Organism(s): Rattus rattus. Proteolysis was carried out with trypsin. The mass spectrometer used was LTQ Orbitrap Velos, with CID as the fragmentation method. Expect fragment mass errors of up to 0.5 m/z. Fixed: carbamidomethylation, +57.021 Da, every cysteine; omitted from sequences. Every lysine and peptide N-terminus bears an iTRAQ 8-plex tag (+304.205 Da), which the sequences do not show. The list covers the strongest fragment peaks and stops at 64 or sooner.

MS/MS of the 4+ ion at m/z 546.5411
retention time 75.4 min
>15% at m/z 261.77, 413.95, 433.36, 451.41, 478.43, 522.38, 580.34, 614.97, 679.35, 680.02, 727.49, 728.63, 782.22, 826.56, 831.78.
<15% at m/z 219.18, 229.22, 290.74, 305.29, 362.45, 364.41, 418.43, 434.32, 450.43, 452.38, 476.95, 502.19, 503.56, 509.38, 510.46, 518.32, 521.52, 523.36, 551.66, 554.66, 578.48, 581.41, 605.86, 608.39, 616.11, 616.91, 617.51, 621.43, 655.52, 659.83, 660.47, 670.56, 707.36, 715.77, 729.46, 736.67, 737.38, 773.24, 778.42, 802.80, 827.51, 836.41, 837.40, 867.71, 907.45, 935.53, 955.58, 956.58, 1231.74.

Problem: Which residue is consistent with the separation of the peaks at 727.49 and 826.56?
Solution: A difference of 99.07 is observed; it matches valine (V), residue mass 99.07.

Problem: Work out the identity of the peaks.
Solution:
451.41: y1+
522.38: y2+
261.77: y2++
621.43: y3+
476.95: y6++
614.97: y8++
679.35: y9++
802.80: y11++
509.38: b2+
580.34: b3+
727.49: b4+
364.41: b4++
826.56: b5+
413.95: b5++
955.58: b6+
478.43: b6++
1231.74: b8+
659.83: b9++
782.22: b11++
831.78: b12++
935.53: y6-NH3+
605.86: y8-H2O++
670.56: y9-H2O++
433.36: y1-H2O+ or y5++
452.38: y1+ isotope
510.46: b2+ isotope
523.36: y2+ isotope
581.41: b3+ isotope
728.63: b4+ isotope
827.51: b5+ isotope
956.58: b6+ isotope

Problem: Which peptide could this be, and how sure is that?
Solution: GFAFVEFESEDVAK (confidence 0.99)

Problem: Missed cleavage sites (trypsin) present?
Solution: None.

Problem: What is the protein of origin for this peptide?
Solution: MKI67 FHA domain-interacting nucleolar phosphoprotein (Nifk, Q5RJM0, Rattus norvegicus), residues 86 to 99.

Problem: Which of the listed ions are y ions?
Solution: y1, y2, y3, y6, y8, y9 and y11.